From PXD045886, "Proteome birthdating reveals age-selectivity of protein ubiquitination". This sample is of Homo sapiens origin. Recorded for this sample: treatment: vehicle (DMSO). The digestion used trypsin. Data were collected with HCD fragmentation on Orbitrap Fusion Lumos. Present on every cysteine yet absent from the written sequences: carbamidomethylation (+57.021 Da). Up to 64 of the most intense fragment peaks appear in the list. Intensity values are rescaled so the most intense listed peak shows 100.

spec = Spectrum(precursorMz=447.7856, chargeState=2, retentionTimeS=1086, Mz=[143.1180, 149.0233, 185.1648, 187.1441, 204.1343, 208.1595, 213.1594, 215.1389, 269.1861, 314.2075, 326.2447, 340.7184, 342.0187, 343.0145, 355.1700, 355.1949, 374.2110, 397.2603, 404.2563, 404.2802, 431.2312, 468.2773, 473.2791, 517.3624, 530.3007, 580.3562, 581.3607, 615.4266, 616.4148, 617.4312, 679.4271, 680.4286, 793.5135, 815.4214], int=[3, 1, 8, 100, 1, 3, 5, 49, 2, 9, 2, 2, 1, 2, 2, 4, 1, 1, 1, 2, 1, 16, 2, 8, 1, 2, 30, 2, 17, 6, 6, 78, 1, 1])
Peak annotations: 208.1595 y2 +GK[Label:2H(4)] | 355.1949 y3 +M[Oxidation] | 468.2773 y4 +L | 581.3607 y5 +L | 680.4286 y6 +V | 340.7184 y6^2+ | 793.5135 y7 +L | 397.2603 y7^2+ | 215.1389 b2 +TL | 314.2075 b3 +V | 404.2802 y4-CH4SO | 517.3624 y5-CH4SO | 187.1441 a2 | 185.1648 internal-LV-CO | 213.1594 internal-LV | 326.2447 internal-LVL | 374.2110 internal-LLM[Oxidation] | 431.2312 internal-LLM[Oxidation]G | 473.2791 internal-VLLM[Oxidation]
Candidate peptides:
* TLVLLM[Oxidation]GK[Label:2H(4)] (confidence 99%)
Chemical formula: C40H71[2H]4N9O11S; Theoretical neutral mass: 893.5558 Da; Precursor mass error: +1.0 ppm; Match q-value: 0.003; Protein's organism: Homo sapiens; Order taken from the database: G7-K8